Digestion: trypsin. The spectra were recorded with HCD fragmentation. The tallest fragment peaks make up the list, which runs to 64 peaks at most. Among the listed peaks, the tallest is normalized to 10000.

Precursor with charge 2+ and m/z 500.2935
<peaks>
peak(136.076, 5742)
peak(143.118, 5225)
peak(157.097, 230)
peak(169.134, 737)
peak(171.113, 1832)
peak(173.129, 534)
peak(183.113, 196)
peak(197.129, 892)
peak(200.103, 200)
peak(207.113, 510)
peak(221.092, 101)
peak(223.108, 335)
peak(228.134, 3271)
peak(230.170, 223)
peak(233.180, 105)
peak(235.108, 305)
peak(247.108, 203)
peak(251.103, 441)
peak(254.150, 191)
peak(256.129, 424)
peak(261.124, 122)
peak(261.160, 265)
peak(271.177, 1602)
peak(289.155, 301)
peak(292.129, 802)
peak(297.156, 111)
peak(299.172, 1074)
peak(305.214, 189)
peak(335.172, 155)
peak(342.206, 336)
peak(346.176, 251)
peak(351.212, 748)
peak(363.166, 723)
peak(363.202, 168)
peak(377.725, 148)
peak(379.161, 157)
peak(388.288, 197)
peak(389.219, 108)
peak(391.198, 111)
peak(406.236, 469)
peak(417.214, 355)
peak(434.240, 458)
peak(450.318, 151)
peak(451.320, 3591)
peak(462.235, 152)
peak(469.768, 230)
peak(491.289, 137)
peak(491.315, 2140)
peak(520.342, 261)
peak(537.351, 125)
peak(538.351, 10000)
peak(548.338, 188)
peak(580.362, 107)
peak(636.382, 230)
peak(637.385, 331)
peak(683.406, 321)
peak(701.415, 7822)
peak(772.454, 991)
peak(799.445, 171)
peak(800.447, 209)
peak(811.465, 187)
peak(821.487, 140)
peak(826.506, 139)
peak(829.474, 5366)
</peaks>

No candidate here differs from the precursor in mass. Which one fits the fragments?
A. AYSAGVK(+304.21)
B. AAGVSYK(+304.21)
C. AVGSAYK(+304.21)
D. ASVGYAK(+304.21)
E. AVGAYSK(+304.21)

Final answer: E, AVGAYSK(+304.21). Series b and y, matched ions: 2 for A, 4 for B, 5 for C, 1 for D and 9 for E.

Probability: 98%
What each peak is: 136.076 (imm Y), 143.118 (a2+), 157.097 (int(VG)), 171.113 (b2+), 207.113 (int(AY-CO)), 223.108 (int(YS-CO)), 228.134 (b3+), 235.108 (int(AY)), 251.103 (int(YS)), 271.177 (a4+), 292.129 (int(GAY)), 299.172 (b4+), 305.214 (intact tag), 377.725 (y4-H2O++), 379.161 (int(GAYS)), 391.198 (int(VGAY)), 406.236 (y5-H2O++), 434.240 (a5+), 451.320 (y1+), 462.235 (b5+), 491.289 (precursor-H2O++), 520.342 (y2-H2O+), 538.351 (y2+), 683.406 (y3-H2O+), 701.415 (y3+), 772.454 (y4+), 811.465 (y5-H2O+), 829.474 (y5+)